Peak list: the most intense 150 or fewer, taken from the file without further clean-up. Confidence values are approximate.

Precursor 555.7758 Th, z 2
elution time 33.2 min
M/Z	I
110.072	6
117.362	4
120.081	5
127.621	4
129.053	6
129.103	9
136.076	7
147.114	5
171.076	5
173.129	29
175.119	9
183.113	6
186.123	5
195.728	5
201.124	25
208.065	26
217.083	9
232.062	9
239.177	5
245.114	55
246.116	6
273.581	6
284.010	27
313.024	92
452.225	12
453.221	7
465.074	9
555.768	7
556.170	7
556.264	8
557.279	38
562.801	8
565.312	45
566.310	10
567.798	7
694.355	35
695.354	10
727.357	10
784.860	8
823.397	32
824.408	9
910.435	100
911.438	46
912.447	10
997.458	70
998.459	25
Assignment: LSSEELNYR (almost certain, 99%)
Modifications: none | Molecular formula: C47H75N13O18 | Monoisotopic mass: 1109.5353 Da | From protein: Angiopoietin-2 (ANGPT2, O15123) | Protein positions: 392-400 | Species: Homo sapiens | Measured neutral mass: 1109.537 Da | Order taken from the database: N7-Y8
Interpreted peaks: 175.119 [y1], 452.225 [y3], 565.312 [y4], 694.355 [y5], 823.397 [y6], 910.435 [y7], 997.458 [y8], 201.124 [b2], 183.113 [b2-H2O], 173.129 [a2], 217.083 [int. SE], 136.076 [immonium Y], 566.310 [y4 13C], 695.354 [y5 13C], 824.408 [y6 13C], 911.438 [y7 13C], 912.447 [y7 13C2], 998.459 [y8 13C]

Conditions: The biological source of the sample is Homo sapiens. Fragmentation mode: HCD.